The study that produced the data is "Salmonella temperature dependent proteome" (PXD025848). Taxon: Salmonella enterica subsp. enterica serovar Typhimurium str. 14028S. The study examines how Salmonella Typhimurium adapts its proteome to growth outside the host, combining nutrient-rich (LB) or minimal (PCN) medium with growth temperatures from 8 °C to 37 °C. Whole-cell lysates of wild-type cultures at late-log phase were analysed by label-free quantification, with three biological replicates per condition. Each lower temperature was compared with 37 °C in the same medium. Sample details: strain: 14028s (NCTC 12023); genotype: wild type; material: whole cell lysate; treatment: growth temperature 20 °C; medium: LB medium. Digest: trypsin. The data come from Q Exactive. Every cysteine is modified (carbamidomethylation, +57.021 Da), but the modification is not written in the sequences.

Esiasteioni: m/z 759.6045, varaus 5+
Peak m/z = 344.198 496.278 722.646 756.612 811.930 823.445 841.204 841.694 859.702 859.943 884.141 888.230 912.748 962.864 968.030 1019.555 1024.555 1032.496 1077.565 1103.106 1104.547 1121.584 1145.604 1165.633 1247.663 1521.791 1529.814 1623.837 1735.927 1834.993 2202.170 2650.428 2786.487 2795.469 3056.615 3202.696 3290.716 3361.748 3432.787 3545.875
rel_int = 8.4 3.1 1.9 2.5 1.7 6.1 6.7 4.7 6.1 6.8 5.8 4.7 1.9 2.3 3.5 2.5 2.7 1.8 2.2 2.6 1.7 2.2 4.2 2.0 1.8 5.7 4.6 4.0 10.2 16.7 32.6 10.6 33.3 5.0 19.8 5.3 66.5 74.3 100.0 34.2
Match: FTIAASFGNVHGVYKPGNVVLTPTILRDSQDYVSK
Confidence in the match: highly likely
PTMs: none
Elemental formula: C173H269N45O51
Matched intensity: 82%
Cleavages seen: 14 of 34
Fragment ions:
b3-H2O: 344.198
y4: 496.278
y14++: 811.930
y15-NH3++: 859.943
y18++: 1024.555
y21++: 1165.633
y13: 1521.791
y15: 1735.927
y16: 1834.993
y20: 2202.170
y25: 2786.487
y28: 3056.615
y30: 3290.716
y31: 3361.748
y32: 3432.787
y33: 3545.875